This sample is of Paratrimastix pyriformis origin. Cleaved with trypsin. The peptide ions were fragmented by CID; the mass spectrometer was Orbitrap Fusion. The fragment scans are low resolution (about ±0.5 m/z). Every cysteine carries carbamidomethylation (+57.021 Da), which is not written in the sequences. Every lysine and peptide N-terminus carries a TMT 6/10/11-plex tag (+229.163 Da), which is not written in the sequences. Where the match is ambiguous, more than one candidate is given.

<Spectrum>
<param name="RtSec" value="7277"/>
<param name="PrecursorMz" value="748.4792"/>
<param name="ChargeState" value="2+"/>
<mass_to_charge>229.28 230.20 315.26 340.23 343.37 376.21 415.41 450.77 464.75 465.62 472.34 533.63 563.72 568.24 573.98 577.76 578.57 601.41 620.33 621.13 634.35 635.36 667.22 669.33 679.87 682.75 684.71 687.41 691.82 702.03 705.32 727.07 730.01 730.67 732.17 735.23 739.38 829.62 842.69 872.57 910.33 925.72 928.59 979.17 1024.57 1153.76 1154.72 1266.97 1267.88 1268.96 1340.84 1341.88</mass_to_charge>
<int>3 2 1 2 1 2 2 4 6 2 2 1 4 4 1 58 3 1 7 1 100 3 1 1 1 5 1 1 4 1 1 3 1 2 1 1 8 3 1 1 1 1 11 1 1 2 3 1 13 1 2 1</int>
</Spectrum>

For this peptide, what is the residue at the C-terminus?
Residue: leucine or isoleucine (L/I).

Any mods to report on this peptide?
Negative.

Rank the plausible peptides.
{"IEKVPEIPL": 0.99}

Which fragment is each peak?
b7^2	634.35
y8^2 or b6^2	577.76
b7	1267.88
b4	928.59
precursor-H2O^2	739.38
b4^2	464.75
b6	1154.72
b3	829.62
y2	229.28
b7 M+1	1268.96

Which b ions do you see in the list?
b3, b4, b6 and b7.

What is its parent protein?
60S ribosomal protein L4-B (PAPYR_3199, A0ABQ8UQ40), residues 730 to 738.